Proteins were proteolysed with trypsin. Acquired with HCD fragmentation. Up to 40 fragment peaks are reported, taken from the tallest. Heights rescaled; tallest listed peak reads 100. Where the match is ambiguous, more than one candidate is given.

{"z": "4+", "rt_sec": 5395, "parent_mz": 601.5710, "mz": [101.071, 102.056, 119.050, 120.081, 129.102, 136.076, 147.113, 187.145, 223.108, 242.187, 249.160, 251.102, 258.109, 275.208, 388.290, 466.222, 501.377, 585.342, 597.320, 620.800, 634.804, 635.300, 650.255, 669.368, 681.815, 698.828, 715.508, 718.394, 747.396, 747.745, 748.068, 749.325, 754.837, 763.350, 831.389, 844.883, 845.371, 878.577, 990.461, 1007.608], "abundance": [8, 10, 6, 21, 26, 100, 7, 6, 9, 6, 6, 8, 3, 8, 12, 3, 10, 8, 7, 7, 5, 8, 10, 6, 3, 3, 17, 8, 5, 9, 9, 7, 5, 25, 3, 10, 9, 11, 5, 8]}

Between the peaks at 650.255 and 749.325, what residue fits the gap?
The gap is 99.070, which matches valine (V), residue mass 99.068.

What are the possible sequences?
YSFHDVKDYIQEYLTLLKK - 99%

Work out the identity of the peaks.
147.113	y1
275.208	y2
388.290	y3
501.377	y4
715.508	y6
878.577	y7
1007.608	y8
585.342	y14+++
669.368	y16+++
718.394	y17+++
747.396	y18+++
251.102	b2
650.255	b5
749.325	b6
634.804	b10++
698.828	b11++
466.222	b11+++
763.350	b12++
844.883	b13++
129.102	y1-H2O
754.837	b12-NH3++
223.108	a2
597.320	precursor-NH3++++
242.187	internal LK
258.109	internal QE
101.071	Imm-Q
102.056	Imm-E
120.081	Imm-F
136.076	Imm-Y

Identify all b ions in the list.
b2, b5, b6, b10, b11, b12 and b13.

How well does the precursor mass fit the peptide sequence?
Calc. m/z 601.5703, error +1.1 ppm.

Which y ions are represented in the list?
y1, y2, y3, y4, y6, y7, y8, y14, y16, y17 and y18.

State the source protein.
E3 ubiquitin-protein ligase RNF213 (RNF213, Q63HN8), residues 4141 to 4159.